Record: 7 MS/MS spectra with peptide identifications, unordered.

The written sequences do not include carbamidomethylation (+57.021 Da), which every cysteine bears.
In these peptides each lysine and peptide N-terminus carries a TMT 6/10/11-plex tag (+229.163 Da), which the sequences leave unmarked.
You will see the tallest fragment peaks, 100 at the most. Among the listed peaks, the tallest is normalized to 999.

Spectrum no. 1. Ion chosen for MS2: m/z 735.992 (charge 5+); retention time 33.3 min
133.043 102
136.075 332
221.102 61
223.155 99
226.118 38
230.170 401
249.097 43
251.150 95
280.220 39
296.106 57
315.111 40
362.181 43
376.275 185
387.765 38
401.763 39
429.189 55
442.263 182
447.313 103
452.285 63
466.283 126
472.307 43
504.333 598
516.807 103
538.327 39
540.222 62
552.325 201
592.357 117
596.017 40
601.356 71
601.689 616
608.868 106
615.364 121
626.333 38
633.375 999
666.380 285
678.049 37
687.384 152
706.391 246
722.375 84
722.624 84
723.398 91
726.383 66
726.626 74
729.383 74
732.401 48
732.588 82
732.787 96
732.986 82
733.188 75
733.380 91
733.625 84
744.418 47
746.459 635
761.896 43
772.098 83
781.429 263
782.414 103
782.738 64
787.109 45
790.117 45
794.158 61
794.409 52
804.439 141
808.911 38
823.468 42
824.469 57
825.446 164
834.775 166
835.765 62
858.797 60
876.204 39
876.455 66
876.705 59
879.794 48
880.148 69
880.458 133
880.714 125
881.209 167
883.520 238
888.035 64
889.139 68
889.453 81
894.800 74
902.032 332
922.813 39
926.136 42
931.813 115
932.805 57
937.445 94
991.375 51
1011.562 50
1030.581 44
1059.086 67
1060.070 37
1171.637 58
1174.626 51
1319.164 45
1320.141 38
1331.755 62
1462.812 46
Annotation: 376.275 (y1 +K) | 447.313 (y2 +A) | 504.333 (y3 +G) | 633.375 (y4 +E) | 746.459 (y5 +L) | 883.520 (y6 +H) | 442.263 (y6^2) | 808.911 (y12^2) | 937.445 (y14^2 +PC) | 401.763 (b3^2 +KNT) | 466.283 (b4^2 +E) | 516.807 (b5^2 +T) | 552.325 (b6^2 +A) | 608.868 (b7^2 +L) | 1331.755 (b8 +D) | 666.380 (b8^2) | 723.398 (b9^2 +N) | 902.032 (b10^2 +K) | 601.689 (b10^3) | 1030.581 (b12^2 +PC) | 687.384 (b12^3) | 1059.086 (b13^2 +G) | 706.391 (b13^3) | 1171.637 (b15^2 +PQ) | 781.429 (b15^3) | 834.775 (b16^3 +C) | 931.813 (b18^3 +YQ) | 615.364 (y4-18) | 732.588 (parent-17^5) | 223.155 (HL-28 internal) | 226.118 (PQ internal) | 251.150 (HL internal) | 315.111 (PCG internal) | 429.189 (YQH internal) | 472.307 (NK internal) | 540.222 (PCGPQ internal) | 133.043 (imm C(cam)) | 136.075 (imm Y) | 230.170 (intact tag) | 732.787 (parent-17^5 M+1) | 732.986 (parent-17^5 M+2) | 733.188 (parent-17^5 M+3)
Suggested sequence: KNTETALDNKPCGPQCYQHLEGAK, very high
Elemental formula: C147[13C]16H263N39[15N]4O48S2 | Calculated monoisotopic mass: 3674.9320 Da | Bond coverage: 18 of 23 | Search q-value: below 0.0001 | Protein match: Histone-lysine N-methyltransferase EZH2 (EZH2, Q15910) | Precursor neutral mass: 3674.924 Da

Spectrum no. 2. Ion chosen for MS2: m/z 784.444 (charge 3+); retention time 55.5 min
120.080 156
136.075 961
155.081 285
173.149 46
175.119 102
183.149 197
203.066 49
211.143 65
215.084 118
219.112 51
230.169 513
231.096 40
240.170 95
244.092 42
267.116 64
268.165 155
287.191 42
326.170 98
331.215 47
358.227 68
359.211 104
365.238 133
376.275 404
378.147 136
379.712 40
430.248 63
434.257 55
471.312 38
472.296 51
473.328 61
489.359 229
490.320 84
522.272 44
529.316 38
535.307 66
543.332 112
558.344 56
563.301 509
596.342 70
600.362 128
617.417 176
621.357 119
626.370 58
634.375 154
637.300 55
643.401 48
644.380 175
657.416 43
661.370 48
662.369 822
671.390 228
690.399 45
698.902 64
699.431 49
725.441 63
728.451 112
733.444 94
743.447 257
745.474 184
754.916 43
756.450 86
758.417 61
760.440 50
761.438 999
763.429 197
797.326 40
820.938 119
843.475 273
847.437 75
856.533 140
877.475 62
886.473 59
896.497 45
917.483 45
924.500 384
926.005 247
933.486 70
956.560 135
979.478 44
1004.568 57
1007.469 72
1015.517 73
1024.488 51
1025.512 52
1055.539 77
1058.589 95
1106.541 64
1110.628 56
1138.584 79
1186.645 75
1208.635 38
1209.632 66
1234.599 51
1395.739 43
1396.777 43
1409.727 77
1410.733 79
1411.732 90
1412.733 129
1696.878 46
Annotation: 376.275 (y1 +K) | 490.320 (y2 +N) | 621.357 (y3 +M) | 758.417 (y4 +H) | 379.712 (y4^2) | 886.473 (y6 +GA) | 1015.517 (y7 +E) | 754.916 (y12^2) | 358.227 (b1 +Q) | 471.312 (b2 +I) | 558.344 (b3 +S) | 657.416 (b4 +V) | 728.451 (b5 +A) | 843.475 (b6 +D) | 956.560 (b7 +L) | 1110.628 (b9 +PG) | 230.169 (intact tag)
Suggested sequence: QISVADLPGLIEGAHMNK, high
Elemental formula: C98[13C]8H177N25[15N]2O30S | Calculated monoisotopic mass: 2350.3084 Da | Bond coverage: 14 of 17 | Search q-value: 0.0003 | Protein match: GTP-binding protein 10 (GTPBP10, A4D1E9) | Precursor neutral mass: 2350.310 Da

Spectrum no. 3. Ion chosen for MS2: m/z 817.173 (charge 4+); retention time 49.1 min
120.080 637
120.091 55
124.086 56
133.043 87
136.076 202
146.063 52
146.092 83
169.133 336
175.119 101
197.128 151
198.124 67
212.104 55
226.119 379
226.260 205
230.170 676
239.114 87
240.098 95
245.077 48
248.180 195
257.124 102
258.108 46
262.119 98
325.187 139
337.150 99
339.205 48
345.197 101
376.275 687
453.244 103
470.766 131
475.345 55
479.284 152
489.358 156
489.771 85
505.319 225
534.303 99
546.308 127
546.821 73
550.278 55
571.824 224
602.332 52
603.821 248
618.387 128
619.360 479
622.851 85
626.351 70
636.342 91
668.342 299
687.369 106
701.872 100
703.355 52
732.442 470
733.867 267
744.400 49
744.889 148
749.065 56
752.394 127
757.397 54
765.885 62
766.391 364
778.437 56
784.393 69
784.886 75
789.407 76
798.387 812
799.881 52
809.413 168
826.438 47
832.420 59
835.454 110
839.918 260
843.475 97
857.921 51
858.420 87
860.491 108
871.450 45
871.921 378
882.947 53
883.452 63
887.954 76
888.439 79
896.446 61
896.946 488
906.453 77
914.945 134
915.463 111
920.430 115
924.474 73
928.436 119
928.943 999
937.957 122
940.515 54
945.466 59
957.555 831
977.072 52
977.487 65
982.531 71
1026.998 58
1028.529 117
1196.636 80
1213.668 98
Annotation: 376.275 (y1 +K) | 505.319 (y2 +E) | 619.360 (y3 +N) | 732.442 (y4 +L) | 860.491 (y5 +Q) | 957.555 (y6 +P) | 479.284 (y6^2) | 1213.668 (y8 +QQ) | 345.197 (b1 +D) | 489.771 (b4^2 +M[Oxidation]EK) | 546.308 (b5^2 +L) | 603.821 (b6^2 +D) | 668.342 (b7^2 +E) | 733.867 (b8^2 +M) | 798.387 (b9^2 +E) | 871.921 (b10^2 +F) | 928.943 (b11^2 +N) | 977.487 (b12^2 +P) | 1026.998 (b13^2 +V) | 602.332 (y3-17) | 843.475 (y5-17) | 940.515 (y6-17) | 470.766 (y6-17^2) | 534.303 (y7-18^2) | 1196.636 (y8-17) | 920.430 (b11-17^2) | 169.133 (PV-28 internal) | 197.128 (PV internal) | 198.124 (QP-28 internal) | 212.104 (NP internal) | 226.119 (QP internal) | 245.077 (DE internal) | 257.124 (QQ internal) | 262.119 (FN internal) | 325.187 (PVQ internal) | 339.205 (PQL internal) | 453.244 (PVQQ internal) | 120.080 (imm F) | 230.170 (intact tag)
Suggested sequence: DM[Oxidation]EKLDEMEFNPVQQPQLNEK, very high
Elemental formula: C133[13C]12H232N31[15N]3O46S2 | Calculated monoisotopic mass: 3264.6615 Da | Bond coverage: 17 of 20 | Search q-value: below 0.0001 | Protein match: WW domain-binding protein 11 (WBP11, Q9Y2W2) | Precursor neutral mass: 3264.663 Da

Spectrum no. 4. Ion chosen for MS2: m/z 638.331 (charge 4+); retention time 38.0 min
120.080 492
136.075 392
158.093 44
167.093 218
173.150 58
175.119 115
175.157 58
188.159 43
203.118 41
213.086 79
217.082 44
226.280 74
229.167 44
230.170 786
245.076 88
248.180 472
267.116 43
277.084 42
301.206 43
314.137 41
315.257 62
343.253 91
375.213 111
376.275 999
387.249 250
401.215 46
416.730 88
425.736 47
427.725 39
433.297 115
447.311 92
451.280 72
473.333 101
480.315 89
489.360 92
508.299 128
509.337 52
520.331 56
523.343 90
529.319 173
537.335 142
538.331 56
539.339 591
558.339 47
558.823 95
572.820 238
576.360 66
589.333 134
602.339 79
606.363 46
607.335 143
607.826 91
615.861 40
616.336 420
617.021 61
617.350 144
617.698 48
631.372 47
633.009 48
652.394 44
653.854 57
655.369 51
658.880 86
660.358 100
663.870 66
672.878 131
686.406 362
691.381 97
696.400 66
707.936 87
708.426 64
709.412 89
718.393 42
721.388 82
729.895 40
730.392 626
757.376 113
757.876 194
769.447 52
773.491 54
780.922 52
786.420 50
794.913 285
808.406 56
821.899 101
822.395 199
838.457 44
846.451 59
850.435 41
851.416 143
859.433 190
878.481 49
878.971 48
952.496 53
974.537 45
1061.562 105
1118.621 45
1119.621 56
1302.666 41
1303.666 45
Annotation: 376.275 (y1 +K) | 539.339 (y2 +Y) | 686.406 (y3 +F) | 301.206 (b1 +A) | 773.491 (b3 +KD) | 387.249 (b3^2) | 451.280 (b4^2 +Q) | 508.299 (b5^2 +N) | 572.820 (b6^2 +E) | 616.336 (b7^2 +S) | 672.878 (b8^2 +L) | 730.392 (b9^2 +D) | 794.913 (b10^2 +E) | 859.433 (b11^2 +E) | 769.447 (y4-64) | 607.335 (b7-18^2) | 607.826 (b7-17^2) | 663.870 (b8-18^2) | 721.388 (b9-18^2) | 850.435 (b11-18^2) | 217.082 (ES internal) | 245.076 (DE internal) | 277.084 (EM[Oxidation] internal) | 120.080 (imm F) | 136.075 (imm Y) | 230.170 (intact tag)
Suggested sequence: AKDQNESLDEEM[Oxidation]FYK, very high
Elemental formula: C103[13C]12H179N22[15N]3O37S | Calculated monoisotopic mass: 2549.2928 Da | Bond coverage: 13 of 14 | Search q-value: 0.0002 | Protein match: Fermitin family homolog 2 (FERMT2, Q96AC1) | Precursor neutral mass: 2549.295 Da

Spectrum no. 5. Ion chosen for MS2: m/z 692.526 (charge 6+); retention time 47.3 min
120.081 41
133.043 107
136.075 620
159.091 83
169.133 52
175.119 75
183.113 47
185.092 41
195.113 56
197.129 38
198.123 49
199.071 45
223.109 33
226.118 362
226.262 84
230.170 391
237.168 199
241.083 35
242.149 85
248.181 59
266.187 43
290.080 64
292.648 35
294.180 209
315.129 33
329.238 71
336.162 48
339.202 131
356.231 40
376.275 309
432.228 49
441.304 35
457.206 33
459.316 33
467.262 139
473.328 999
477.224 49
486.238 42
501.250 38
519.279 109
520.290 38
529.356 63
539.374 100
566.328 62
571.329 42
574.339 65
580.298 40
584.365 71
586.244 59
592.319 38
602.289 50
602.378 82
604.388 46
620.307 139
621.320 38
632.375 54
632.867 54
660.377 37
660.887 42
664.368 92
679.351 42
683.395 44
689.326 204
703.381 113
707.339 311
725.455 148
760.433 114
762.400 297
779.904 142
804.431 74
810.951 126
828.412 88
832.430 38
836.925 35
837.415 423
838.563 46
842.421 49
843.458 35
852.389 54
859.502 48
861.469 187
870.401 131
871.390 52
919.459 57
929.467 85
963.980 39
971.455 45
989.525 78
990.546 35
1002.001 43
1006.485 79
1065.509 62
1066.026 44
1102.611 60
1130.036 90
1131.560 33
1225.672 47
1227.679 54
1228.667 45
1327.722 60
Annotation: 376.275 (y1 +K) | 473.328 (y2 +P) | 237.168 (y2^2) | 762.400 (y4 +CE) | 861.469 (y5 +V) | 989.525 (y6 +Q) | 1102.611 (y7 +L) | 1327.722 (y9 +PQ) | 664.368 (y9^2) | 810.951 (y12^2 +PPV) | 432.228 (b2 +DS) | 620.307 (b4 +ST) | 707.339 (b5 +S) | 870.401 (b6 +Y) | 971.455 (b7 +T) | 779.904 (b10^2 +ETK) | 837.415 (b11^2 +D) | 929.467 (b13^2 +PS) | 1065.509 (b16^2 +SGQ) | 1130.036 (b17^2 +E) | 584.365 (y3-18) | 843.458 (y5-18) | 501.250 (b3-18) | 689.326 (b5-18) | 852.389 (b6-18) | 828.412 (b11-18^2) | 169.133 (PV-28 internal) | 185.092 (PS internal) | 195.113 (PP internal) | 197.129 (PV internal) | 198.123 (PQ-28 internal) | 226.118 (PQ internal) | 242.149 (QL internal) | 290.080 (CE internal) | 294.180 (PPV internal) | 315.129 (GQE internal) | 339.202 (PQL internal) | 441.304 (TK-18 internal) | 457.206 (PSSGQ internal) | 459.316 (TK internal) | 467.262 (PQLQ internal) | 566.328 (PQLQV internal) | 574.339 (TKD internal) | 586.244 (PSSGQE internal) | 632.375 (PPVPQL internal) | 703.381 (ETKD internal) | 133.043 (imm C(cam)) | 136.075 (imm Y) | 230.170 (intact tag)
Suggested sequence: DSSTSYTETKDPSSGQEVATPPVPQLQVCEPK, very high
Elemental formula: C170[13C]12H292N41[15N]3O63S | Calculated monoisotopic mass: 4149.1032 Da | Bond coverage: 18 of 31 | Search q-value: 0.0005 | Protein match: Apoptotic chromatin condensation inducer in the nucleus (ACIN1, Q9UKV3) | Precursor neutral mass: 4149.112 Da

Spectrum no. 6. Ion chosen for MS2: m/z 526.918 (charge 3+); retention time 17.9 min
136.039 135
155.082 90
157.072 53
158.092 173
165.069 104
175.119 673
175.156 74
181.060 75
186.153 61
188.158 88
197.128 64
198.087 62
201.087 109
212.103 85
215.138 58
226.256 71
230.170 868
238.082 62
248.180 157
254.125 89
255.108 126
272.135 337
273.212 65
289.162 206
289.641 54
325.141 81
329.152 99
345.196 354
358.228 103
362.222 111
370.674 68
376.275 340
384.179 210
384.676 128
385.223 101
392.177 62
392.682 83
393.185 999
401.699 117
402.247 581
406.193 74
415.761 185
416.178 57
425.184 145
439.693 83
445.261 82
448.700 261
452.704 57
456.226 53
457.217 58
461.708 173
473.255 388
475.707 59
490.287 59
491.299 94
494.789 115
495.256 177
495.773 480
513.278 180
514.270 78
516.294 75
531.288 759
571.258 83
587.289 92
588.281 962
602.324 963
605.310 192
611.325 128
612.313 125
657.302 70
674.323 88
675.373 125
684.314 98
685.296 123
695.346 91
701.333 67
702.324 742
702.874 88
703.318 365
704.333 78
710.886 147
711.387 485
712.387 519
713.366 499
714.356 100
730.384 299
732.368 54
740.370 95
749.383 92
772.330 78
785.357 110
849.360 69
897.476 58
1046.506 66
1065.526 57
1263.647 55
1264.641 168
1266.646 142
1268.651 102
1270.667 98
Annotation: 175.119 (y1 +R) | 289.162 (y2 +N) | 402.247 (y3 +L) | 531.288 (y4 +E) | 602.324 (y5 +A) | 730.384 (y6 +Q) | 345.196 (b1 +D) | 473.255 (b2 +Q) | 588.281 (b3 +D) | 702.324 (b4 +N) | 849.360 (b5 +M[Oxidation]) | 158.092 (y1-17) | 272.135 (y2-17) | 385.223 (y3-17) | 513.278 (y4-18) | 456.226 (b2-17) | 571.258 (b3-17) | 684.314 (b4-18) | 685.296 (b4-17) | 785.357 (b5-64) | 445.261 (a2) | 201.087 (AE internal) | 230.170 (intact tag)
Suggested sequence: DQDNM[Oxidation]QAELNR, very high
Elemental formula: C59[13C]4H104N19[15N]O25S | Calculated monoisotopic mass: 1577.7307 Da | Bond coverage: 10 of 10 | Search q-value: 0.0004 | Protein match: Kinesin-1 heavy chain (KIF5B, P33176) | Precursor neutral mass: 1577.732 Da

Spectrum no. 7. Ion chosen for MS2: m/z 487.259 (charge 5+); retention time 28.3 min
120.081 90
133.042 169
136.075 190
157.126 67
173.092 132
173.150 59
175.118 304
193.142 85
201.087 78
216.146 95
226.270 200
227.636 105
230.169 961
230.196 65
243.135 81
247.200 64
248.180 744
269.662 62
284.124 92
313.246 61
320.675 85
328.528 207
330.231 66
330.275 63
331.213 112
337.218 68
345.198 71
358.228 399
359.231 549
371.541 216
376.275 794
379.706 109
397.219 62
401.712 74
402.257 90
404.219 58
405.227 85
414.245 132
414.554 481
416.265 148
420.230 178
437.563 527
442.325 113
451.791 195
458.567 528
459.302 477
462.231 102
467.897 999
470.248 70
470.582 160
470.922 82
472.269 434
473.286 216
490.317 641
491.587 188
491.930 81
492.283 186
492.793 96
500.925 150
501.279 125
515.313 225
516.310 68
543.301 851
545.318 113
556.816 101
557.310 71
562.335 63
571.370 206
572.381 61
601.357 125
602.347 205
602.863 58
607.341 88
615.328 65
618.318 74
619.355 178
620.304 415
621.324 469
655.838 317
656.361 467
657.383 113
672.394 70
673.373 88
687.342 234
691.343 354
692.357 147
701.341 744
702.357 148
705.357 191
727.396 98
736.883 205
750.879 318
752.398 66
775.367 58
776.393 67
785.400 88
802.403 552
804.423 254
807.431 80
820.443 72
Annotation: 376.275 (y1 +K) | 490.317 (y2 +N) | 619.355 (y3 +E) | 516.310 (y7^2) | 227.636 (b2^2 +SH) | 492.283 (b5^2 +GKD) | 328.528 (b5^3) | 556.816 (b6^2 +E) | 371.541 (b6^3) | 621.324 (b7^2 +E) | 414.554 (b7^3) | 701.341 (b8^2 +C) | 467.897 (b8^3) | 750.879 (b9^2 +V) | 500.925 (b9^3) | 807.431 (b10^2 +L) | 473.286 (y2-17) | 601.357 (y3-18) | 602.347 (y3-17) | 672.394 (y4-18) | 673.373 (y4-17) | 802.403 (y5-17) | 401.712 (y5-17^2) | 133.042 (imm C(cam)) | 230.169 (intact tag)
Suggested sequence: SHGKDEECVLEAENK, very high
Elemental formula: C94[13C]12H173N24[15N]3O35S | Calculated monoisotopic mass: 2431.2622 Da | Bond coverage: 10 of 14 | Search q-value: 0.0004 | Protein match: B-cell receptor-associated protein 29 (BCAP29, Q9UHQ4) | Precursor neutral mass: 2431.259 Da

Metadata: The sample was prepared from Homo sapiens. Cell pellets lysed in SDT buffer, FASP trypsin digestion, TMT 6-plex labelling, high-pH reverse-phase fractionation, nanoLC C18 separation, Orbitrap data-dependent top10 HCD acquisition in positive mode. The sample: strain: SaOS-2; material: osteosarcoma cells; tmt mix: MST4 overexpression and empty vector control, three replicates each. The proteins underwent trypsin digestion. Acquisition: HCD on Orbitrap Fusion.